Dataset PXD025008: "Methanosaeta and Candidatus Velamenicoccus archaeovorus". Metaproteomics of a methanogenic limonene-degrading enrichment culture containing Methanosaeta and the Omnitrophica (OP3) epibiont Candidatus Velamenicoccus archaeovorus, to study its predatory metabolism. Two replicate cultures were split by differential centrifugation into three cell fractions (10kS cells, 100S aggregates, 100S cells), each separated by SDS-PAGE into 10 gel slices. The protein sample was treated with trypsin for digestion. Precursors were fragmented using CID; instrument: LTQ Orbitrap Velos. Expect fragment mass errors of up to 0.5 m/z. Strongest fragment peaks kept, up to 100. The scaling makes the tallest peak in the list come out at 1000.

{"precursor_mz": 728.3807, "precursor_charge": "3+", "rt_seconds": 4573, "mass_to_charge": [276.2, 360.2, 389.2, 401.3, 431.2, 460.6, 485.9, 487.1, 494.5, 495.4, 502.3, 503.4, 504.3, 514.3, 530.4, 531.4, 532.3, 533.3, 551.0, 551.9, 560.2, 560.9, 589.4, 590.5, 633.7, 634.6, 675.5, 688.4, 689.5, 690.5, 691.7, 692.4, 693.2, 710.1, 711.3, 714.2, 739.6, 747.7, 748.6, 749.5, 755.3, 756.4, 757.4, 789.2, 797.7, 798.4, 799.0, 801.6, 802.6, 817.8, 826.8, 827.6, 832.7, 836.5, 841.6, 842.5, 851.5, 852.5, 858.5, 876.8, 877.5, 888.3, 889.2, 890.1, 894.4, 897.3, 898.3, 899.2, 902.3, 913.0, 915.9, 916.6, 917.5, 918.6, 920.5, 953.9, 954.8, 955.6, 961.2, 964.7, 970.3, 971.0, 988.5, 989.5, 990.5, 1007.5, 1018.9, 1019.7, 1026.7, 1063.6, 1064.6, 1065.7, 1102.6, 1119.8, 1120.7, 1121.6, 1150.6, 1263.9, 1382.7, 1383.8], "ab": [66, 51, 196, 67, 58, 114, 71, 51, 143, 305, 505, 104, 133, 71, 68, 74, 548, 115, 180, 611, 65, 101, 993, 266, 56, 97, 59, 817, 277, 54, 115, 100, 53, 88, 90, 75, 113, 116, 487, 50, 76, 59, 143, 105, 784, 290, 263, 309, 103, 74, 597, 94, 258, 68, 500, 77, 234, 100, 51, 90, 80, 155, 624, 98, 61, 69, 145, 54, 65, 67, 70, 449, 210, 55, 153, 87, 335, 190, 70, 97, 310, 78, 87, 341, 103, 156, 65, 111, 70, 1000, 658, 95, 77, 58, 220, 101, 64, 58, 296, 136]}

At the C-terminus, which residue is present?
K (lysine).

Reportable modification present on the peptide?
No, none to report.

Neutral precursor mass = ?
2182.120 Da [(m/z − 1.00728) × 3].

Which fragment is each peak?
m/z 276.2: y2
m/z 360.2: b3
m/z 389.2: y3
m/z 401.3: y7++
m/z 431.2: b4
m/z 495.4: b9-H2O++
m/z 502.3: y4
m/z 503.4: y4 isotope
m/z 504.3: b9++ or a5
m/z 514.3: b5-H2O
m/z 532.3: b5 or y9++
m/z 551.9: b10-H2O++
m/z 560.9: b10++
m/z 589.4: y5
m/z 590.5: y5 isotope
m/z 634.6: b11++
m/z 688.4: y6
m/z 689.5: y6 isotope
m/z 691.7: b12++
m/z 739.6: b13-H2O++
m/z 748.6: b13++
m/z 757.4: b7
m/z 789.2: b14-H2O++
m/z 797.7: b14++
m/z 801.6: y7
m/z 802.6: y7 isotope
m/z 826.8: y14++
m/z 832.7: b15-H2O++
m/z 841.6: b15++
m/z 889.2: b16-H2O++
m/z 898.3: b16++
m/z 916.6: y8
m/z 917.5: y8 isotope
m/z 920.5: b8
m/z 954.8: b17++
m/z 970.3: y17++
m/z 1007.5: b9
m/z 1026.7: y18++
m/z 1063.6: y9
m/z 1064.6: y9 isotope
m/z 1102.6: b10-H2O
m/z 1120.7: b10
m/z 1121.6: b10 isotope
m/z 1263.9: y11
m/z 1382.7: b12
m/z 1383.8: b12 isotope

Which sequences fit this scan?
MIDATPQYSIFDIVSILEK [99%]

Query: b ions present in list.
b3, b4, b7, b8, b9, b10, b11, b12, b13, b14, b15, b16 and b17.

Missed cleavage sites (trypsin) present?
There are none.

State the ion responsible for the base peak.
The annotation at m/z 1063.6 is y9, which stands for the last 9 residues (FDIVSILEK), charge 1+.

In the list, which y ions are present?
y2, y3, y4, y5, y6, y7, y8, y9, y11, y14, y17 and y18.